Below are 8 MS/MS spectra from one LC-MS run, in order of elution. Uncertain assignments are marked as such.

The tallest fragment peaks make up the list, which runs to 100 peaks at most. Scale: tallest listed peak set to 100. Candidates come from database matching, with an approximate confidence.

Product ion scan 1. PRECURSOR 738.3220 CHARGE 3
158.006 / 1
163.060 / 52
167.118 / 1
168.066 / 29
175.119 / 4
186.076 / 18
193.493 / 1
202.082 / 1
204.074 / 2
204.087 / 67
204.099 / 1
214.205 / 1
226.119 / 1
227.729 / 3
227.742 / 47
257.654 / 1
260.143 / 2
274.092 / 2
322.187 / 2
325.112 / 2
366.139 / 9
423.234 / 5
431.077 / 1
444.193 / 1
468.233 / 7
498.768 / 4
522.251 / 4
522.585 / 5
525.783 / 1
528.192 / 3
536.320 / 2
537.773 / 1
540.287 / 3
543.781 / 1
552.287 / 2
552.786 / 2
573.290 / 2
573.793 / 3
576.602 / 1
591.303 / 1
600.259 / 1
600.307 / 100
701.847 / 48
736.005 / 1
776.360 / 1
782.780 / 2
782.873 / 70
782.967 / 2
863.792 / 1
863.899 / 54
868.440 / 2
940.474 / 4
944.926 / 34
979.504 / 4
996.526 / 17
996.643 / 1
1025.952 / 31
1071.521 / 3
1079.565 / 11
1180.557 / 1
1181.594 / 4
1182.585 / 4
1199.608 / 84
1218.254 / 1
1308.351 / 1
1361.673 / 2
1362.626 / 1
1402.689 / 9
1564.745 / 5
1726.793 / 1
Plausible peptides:
  KMSN(+1216.42)ITFR - 90%
PTMs: an N-glycan of composition HexNAc2Hex5 on N4 | Molecular formula: C89H149N15O47S
Fragment matches:
168.066	ox HexNAc-2H2O
175.119	y1
186.076	ox HexNAc-H2O
202.082	int SN
204.087	ox HexNAc
260.143	b2
322.187	y2
366.139	ox HexHexNAc
423.234	y3
444.193	b4-NH3
468.233	Y2+++
498.768	Y0++
522.251	Y3+++
522.585	Y3+++ M+1
528.192	ox Hex2HexNAc
536.320	y4
600.307	Y1++
701.847	Y2++
782.873	Y3++
863.899	Y4++
868.440	y7
944.926	Y5++
996.526	Y0
1199.608	Y1
1402.689	Y2
1564.745	Y3
1726.793	Y4

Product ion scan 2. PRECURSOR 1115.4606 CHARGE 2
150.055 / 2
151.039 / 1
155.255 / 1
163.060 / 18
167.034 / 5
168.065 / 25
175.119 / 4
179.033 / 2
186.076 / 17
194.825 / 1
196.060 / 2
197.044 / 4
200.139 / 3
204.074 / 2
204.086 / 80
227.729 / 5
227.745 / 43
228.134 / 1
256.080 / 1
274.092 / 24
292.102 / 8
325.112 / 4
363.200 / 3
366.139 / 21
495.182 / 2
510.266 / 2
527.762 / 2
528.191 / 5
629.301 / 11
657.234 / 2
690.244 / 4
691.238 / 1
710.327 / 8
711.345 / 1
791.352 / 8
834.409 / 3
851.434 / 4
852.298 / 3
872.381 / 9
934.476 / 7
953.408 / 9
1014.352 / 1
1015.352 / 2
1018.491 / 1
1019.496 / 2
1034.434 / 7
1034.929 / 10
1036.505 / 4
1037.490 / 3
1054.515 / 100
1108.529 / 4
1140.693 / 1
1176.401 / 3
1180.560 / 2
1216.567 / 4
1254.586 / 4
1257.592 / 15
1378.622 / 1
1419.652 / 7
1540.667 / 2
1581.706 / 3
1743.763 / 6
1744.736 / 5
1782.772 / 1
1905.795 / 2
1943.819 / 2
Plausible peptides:
  NLNFSTR, glycosylated (about 1378 Da of glycan, composition uncertain) - 90%
Fragment matches:
168.065	ox HexNAc-2H2O
175.119	y1
186.076	ox HexNAc-H2O
200.139	a2
204.086	ox HexNAc
228.134	b2
363.200	y3
366.139	ox HexHexNAc
510.266	y4
527.762	Y1++
528.191	ox Hex2HexNAc
629.301	Y2++
710.327	Y3++
791.352	Y4++
851.434	Y0
872.381	Y5++
1054.515	Y1
1257.592	Y2
1419.652	Y3
1581.706	Y4
1743.763	Y5

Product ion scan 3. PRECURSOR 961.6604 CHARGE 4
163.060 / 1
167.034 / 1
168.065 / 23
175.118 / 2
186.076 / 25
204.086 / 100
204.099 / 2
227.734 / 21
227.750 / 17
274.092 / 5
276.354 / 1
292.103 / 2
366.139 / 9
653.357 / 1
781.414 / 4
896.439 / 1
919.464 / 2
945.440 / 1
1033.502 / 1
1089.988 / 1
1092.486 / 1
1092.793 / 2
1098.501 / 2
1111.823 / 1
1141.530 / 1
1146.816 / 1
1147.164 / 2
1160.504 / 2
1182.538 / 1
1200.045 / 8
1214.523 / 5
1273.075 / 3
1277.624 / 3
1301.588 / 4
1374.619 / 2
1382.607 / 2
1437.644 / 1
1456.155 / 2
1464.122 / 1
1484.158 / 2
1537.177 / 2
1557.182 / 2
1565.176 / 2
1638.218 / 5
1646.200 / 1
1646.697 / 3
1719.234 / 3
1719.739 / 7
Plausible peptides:
  SQTNLTNC(+57.02)PFHDQPHLMR carrying about 1648 Da of N-glycan of unsettled composition - 90%
Fragment matches:
168.065	ox HexNAc-2H2O
175.118	y1
186.076	ox HexNAc-H2O
204.086	ox HexNAc
366.139	ox HexHexNAc
653.357	y5
781.414	y6
896.439	y7
1033.502	y8
1098.501	Y0++
1200.045	Y1++
1273.075	Y1+Fuc++
1277.624	y10
1301.588	Y2++
1374.619	Y2+Fuc++
1382.607	Y3++
1437.644	y11

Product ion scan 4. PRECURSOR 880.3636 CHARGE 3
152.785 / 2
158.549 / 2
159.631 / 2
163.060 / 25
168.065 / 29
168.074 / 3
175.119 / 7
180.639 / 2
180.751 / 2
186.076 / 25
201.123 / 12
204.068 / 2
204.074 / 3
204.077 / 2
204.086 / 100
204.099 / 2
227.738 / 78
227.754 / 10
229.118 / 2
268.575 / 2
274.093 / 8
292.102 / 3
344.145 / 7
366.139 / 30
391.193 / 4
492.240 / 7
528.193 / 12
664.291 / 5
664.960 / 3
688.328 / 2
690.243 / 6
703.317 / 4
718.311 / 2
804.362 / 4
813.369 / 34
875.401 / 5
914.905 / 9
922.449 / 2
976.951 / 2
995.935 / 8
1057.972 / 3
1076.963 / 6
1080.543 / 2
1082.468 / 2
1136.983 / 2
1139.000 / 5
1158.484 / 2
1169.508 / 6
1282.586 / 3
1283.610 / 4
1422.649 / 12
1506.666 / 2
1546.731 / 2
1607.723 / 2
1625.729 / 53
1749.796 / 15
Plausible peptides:
  DLDLSC(+57.02)NITTDR plus an N-glycan near 1216 Da; its composition is open - 90%
Fragment matches:
168.065	ox HexNAc-2H2O
175.119	y1
186.076	ox HexNAc-H2O
201.123	a2
204.086	ox HexNAc
229.118	b2
344.145	b3
366.139	ox HexHexNAc
391.193	y3
492.240	y4
528.193	ox Hex2HexNAc
664.291	Y3+++
718.311	Y4+++
813.369	Y1++
914.905	Y2++
995.935	Y3++
1076.963	Y4++
1422.649	Y0
1625.729	Y1

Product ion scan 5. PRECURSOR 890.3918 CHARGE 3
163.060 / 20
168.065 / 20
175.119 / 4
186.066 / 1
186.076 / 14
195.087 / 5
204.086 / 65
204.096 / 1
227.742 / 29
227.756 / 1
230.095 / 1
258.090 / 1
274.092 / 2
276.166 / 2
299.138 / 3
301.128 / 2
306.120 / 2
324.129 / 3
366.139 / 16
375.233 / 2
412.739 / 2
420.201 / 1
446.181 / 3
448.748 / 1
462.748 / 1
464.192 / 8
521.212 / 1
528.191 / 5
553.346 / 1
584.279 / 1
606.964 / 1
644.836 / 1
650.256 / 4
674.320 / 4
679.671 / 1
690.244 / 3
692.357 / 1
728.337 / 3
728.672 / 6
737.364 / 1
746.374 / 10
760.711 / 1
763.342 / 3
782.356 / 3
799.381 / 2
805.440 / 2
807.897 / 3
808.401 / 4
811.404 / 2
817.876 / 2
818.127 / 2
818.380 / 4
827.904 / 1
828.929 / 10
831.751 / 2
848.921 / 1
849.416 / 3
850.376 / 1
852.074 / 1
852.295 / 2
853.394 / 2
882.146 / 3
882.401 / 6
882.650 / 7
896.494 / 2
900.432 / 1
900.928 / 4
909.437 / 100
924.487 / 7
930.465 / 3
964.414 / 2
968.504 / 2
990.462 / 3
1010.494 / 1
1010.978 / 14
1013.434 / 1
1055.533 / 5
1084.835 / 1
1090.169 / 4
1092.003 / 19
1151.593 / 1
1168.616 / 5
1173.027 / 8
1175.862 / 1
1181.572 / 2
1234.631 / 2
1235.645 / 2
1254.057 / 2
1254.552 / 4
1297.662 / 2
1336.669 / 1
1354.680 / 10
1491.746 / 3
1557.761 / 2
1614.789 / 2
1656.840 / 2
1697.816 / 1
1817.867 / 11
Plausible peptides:
  YYHGELSYLN(+1054.37)VTR - 90%
PTMs: an N-glycan of composition HexNAc2Hex4 on N10 | Molecular formula: C114H173N21O52
Fragment matches:
168.065	ox HexNAc-2H2O
175.119	y1
186.076	ox HexNAc-H2O
195.087	int HG
204.086	ox HexNAc
276.166	y2
299.138	a2
301.128	int YH
306.120	int HGE-H2O
324.129	int HGE
366.139	ox HexHexNAc
375.233	y3
446.181	b3-H2O
464.192	b3
521.212	b4
528.191	ox Hex2HexNAc
644.836	y11++
650.256	b5
674.320	Y2+++
728.337	Y3+++
728.672	Y3+++ M+1
763.342	b6
782.356	Y4+++
807.897	Y0++
808.401	Y0++ M+1
850.376	b7
909.437	Y1++
1010.978	Y2++
1013.434	b8
1092.003	Y3++
1151.593	y10
1173.027	Y4++
1254.057	Y5++
1254.552	Y5++ M+1
1614.789	Y0
1817.867	Y1

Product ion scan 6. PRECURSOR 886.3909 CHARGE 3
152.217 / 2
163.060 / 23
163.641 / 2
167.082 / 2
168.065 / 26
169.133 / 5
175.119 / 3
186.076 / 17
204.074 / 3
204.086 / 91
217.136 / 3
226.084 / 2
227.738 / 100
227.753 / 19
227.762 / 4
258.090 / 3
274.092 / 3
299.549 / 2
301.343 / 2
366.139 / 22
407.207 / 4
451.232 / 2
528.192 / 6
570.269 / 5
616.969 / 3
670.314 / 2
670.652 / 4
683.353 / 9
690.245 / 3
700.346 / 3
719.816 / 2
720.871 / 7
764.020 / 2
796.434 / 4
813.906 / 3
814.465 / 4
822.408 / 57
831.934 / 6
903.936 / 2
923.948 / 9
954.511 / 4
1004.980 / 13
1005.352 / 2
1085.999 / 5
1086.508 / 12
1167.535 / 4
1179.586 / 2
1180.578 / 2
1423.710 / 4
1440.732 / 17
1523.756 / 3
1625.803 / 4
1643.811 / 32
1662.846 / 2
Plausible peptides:
  LMQN(+1216.42)GTILYTMR - 90%
PTMs: an N-glycan of composition HexNAc2Hex5 on N4 | Molecular formula: C108H181N19O53S2
Fragment matches:
168.065	ox HexNAc-2H2O
175.119	y1
186.076	ox HexNAc-H2O
204.086	ox HexNAc
217.136	a2
366.139	ox HexHexNAc
407.207	y3
528.192	ox Hex2HexNAc
570.269	y4
670.314	Y3+++
670.652	Y3+++ M+1
683.353	y5
720.871	Y0++
796.434	y6
822.408	Y1++
923.948	Y2++
954.511	y8
1004.980	Y3++
1085.999	Y4++
1086.508	Y4++ M+1
1179.586	y10-NH3
1440.732	Y0
1643.811	Y1

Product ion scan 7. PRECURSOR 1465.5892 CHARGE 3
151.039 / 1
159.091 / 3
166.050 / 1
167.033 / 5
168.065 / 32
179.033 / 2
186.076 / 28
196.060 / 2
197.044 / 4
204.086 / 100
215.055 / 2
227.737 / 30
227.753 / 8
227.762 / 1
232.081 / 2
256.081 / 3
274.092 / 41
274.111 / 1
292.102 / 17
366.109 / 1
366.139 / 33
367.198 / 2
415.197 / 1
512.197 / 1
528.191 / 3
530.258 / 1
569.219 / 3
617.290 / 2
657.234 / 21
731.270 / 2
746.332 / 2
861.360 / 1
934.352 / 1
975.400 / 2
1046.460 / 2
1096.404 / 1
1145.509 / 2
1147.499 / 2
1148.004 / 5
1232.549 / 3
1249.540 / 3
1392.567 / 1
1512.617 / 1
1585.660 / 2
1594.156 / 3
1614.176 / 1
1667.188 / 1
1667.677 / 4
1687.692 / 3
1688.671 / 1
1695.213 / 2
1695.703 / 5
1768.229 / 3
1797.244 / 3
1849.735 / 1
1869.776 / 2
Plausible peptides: unidentified

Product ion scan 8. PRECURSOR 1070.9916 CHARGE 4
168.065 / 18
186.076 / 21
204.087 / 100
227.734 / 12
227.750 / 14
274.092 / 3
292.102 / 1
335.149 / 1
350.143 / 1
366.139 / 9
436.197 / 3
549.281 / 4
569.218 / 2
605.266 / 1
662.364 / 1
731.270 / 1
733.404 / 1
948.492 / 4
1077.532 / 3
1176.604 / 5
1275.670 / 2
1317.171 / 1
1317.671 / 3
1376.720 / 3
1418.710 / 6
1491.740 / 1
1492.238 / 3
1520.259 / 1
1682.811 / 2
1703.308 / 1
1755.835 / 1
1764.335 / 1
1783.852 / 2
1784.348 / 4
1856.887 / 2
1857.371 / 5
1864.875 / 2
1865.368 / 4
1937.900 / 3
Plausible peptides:
  GSQGQFPLTQNVTVVEGGTAILTC(+57.02)R plus an N-glycan near 1648 Da; its composition is open - 90%
Fragment matches:
168.065	ox HexNAc-2H2O
186.076	ox HexNAc-H2O
204.087	ox HexNAc
335.149	y2
366.139	ox HexHexNAc
436.197	y3
549.281	y4
605.266	b6
662.364	y5
733.404	y6
948.492	y9
1077.532	y10
1176.604	y11
1275.670	y12
1317.171	Y0++
1317.671	Y0++ M+1
1376.720	y13
1418.710	Y1++
1491.740	Y1+Fuc++
1492.238	Y1+Fuc++ M+1
1520.259	Y2++

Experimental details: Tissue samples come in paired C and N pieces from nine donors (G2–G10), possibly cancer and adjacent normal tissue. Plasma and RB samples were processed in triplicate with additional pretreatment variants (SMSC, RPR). The enzyme used for digestion was trypsin. Fragment ions were generated by HCD.